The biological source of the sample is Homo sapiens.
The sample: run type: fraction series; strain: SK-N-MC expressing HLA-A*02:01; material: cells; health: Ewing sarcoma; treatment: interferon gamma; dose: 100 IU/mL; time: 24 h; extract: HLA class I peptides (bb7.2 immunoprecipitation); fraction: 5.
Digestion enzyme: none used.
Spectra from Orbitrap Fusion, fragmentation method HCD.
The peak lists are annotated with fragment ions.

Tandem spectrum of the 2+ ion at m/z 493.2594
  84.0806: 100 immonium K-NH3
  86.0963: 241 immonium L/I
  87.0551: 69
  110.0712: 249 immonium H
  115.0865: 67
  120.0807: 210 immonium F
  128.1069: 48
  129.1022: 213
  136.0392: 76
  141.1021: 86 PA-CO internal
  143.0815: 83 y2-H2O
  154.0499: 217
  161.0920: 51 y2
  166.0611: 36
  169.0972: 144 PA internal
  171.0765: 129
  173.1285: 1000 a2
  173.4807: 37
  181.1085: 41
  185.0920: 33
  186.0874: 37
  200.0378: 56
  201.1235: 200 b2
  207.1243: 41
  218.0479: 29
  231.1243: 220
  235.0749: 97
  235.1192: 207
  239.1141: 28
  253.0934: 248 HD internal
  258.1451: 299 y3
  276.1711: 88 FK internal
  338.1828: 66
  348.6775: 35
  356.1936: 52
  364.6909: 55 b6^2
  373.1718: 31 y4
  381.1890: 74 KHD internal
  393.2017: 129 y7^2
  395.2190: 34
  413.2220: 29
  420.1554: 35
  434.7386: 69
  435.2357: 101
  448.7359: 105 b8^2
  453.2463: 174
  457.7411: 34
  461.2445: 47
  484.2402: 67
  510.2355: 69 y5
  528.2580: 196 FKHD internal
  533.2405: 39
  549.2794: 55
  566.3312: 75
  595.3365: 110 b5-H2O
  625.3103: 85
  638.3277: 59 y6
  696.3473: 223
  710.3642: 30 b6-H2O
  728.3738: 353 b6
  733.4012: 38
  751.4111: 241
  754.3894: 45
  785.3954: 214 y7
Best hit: SLFKHDPAA
Posterior probability: 0.99
Competing matches: -
Mods: none
Molecular formula: C45H68N12O13
Precursor mass error: +1.4 ppm
Share of listed intensity explained: 58%
Bonds covered: 7 of 8
Source protein: Junction plakoglobin (JUP, P14923)
Organism: Homo sapiens
Order taken from the database: S1-L2
Looks chimeric with: SM[Oxidation]GQLPHTV (2+, m/z 493.24): b2 235.0749, y3 356.1936, b4 420.1554, y4 453.2463, b5 533.2405, y5 566.3312, y7 751.4111